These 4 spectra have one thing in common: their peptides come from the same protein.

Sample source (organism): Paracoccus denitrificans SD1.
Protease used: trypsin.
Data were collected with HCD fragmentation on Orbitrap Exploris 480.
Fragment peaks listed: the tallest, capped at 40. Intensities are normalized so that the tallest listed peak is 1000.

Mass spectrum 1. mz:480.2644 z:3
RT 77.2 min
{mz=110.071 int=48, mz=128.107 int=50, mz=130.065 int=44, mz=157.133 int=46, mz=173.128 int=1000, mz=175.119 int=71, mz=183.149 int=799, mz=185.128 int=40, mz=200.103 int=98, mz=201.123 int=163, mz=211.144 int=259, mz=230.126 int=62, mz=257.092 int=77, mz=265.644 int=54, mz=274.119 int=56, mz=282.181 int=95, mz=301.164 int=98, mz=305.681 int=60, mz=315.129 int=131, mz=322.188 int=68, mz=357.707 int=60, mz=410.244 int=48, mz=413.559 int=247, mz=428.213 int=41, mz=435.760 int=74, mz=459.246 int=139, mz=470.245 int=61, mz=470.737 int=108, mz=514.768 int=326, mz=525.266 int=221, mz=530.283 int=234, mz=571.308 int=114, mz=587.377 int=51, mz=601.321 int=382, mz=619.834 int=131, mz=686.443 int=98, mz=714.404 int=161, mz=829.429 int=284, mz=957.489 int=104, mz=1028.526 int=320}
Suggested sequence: SIPIAQDIAAHFR, almost certain
Fragment annotation: 110.071 H immonium, 157.133 int. IA-CO, 173.128 a2, 175.119 y1, 183.149 int. IP-CO, 185.128 int. IA, 200.103 int. AQ, 201.123 b2, 211.144 int. IP, 230.126 y3²⁺, 265.644 y4²⁺, 282.181 int. PIA, 301.164 y5²⁺, 315.129 int. AQD, 322.188 y2, 357.707 y6²⁺, 413.559 y11³⁺, 428.213 int. IAQD, 459.246 y3, 470.245 y8-H2O²⁺, 470.737 y8-NH3²⁺, 514.768 y9²⁺, 525.266 int. PIAQD, 530.283 y4, 571.308 y10²⁺, 601.321 y5, 619.834 y11²⁺, 714.404 y6, 829.429 y7, 957.489 y8, 1028.526 y9

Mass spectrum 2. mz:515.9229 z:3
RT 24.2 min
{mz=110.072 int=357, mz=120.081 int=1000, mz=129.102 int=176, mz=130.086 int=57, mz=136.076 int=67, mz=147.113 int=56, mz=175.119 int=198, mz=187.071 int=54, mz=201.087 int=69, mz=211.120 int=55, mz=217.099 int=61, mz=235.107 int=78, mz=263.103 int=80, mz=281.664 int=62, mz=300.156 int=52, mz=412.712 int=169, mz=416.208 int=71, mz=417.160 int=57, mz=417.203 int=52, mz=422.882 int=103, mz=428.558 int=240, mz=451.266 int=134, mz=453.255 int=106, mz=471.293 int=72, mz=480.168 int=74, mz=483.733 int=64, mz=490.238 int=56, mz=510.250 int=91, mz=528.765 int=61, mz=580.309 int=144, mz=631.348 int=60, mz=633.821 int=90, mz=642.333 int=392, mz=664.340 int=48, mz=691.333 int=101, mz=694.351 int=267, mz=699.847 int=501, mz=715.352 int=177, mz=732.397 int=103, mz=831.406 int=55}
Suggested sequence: FDARPQHNEYLR, almost certain
Fragment annotation: 110.072 H immonium, 120.081 F immonium, 136.076 Y immonium, 175.119 y1, 187.071 int. DA, 235.107 a2, 263.103 b2, 416.208 y6²⁺, 428.558 y10³⁺, 451.266 y3, 453.255 int. ARPQ, 483.733 b8²⁺, 490.238 b4, 510.250 parent-NH3³⁺, 528.765 y8²⁺, 580.309 y4, 633.821 y10-NH3²⁺, 642.333 y10²⁺, 691.333 y11-NH3²⁺, 694.351 y5, 699.847 y11²⁺, 715.352 b6, 831.406 y6

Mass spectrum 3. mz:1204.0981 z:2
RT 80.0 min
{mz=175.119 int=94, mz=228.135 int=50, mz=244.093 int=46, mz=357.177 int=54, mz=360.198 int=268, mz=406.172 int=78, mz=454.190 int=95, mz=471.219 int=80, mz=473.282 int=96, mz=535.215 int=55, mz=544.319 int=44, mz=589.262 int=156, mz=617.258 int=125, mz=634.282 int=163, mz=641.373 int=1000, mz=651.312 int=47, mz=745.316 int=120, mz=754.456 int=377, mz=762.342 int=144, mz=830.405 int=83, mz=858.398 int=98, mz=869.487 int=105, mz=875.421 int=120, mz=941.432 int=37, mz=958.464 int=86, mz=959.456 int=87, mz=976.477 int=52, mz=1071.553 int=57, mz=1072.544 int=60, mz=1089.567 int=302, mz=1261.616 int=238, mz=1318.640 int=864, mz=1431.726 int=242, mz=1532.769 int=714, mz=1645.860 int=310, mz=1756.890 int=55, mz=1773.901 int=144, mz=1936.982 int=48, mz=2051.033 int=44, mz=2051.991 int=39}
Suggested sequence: AGVENYQITLGGDGYDIPAIGQR, almost certain
Fragment annotation: 175.119 y1, 228.135 b3, 244.093 int. EN, 357.177 b4, 360.198 y3, 406.172 int. NYQ, 454.190 b5-NH3, 471.219 b5, 473.282 y4, 535.215 int. ENYQ, 544.319 y5, 617.258 b6-NH3, 634.282 b6, 641.373 y6, 651.312 y13-NH3²⁺, 745.316 b7-NH3, 754.456 y7, 762.342 b7, 858.398 b8-NH3, 869.487 y8, 875.421 b8, 958.464 b9-H2O, 959.456 b9-NH3, 976.477 b9, 1071.553 b10-H2O, 1072.544 b10-NH3, 1089.567 b10, 1261.616 y12, 1318.640 b13, 1431.726 y14, 1532.769 y15, 1645.860 y16, 1756.890 y17-NH3, 1773.901 y17, 1936.982 y18, 2051.033 y19

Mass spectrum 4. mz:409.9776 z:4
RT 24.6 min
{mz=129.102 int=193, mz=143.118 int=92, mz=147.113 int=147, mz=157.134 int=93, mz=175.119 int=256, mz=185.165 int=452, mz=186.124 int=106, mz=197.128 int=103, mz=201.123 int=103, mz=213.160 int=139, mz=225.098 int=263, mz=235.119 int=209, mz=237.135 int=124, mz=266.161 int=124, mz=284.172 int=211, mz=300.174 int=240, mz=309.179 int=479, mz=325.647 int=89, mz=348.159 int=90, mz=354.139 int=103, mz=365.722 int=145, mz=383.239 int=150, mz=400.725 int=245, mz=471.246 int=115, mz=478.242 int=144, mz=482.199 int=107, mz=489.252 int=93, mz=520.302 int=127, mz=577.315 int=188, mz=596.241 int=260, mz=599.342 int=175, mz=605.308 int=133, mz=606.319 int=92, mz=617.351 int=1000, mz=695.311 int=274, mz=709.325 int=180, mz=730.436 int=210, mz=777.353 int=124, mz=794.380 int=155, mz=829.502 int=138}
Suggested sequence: ISHEQNVVLPHVHK, almost certain
Fragment annotation: 129.102 y1-H2O, 147.113 y1, 201.123 b2, 266.161 y2-H2O, 284.172 y2, 309.179 y5²⁺, 354.139 int. SHE, 365.722 y6²⁺, 383.239 y3, 471.246 int. PHVH, 482.199 int. SHEQ, 520.302 y4, 617.351 y5, 709.325 b6, 730.436 y6, 829.502 y7

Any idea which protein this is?
Nitrite/sulfite reductase, hemoprotein beta-component, ferrodoxin domain protein (Pden_0655, A1AZS3).

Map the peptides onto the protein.
FDARPQHNEYLR (2-13), ISHEQNVVLPHVHK (371-384), SIPIAQDIAAHFR (426-438), AGVENYQITLGGDGYDIPAIGQR (476-498).

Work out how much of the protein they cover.
62 of its 551 residues (11%).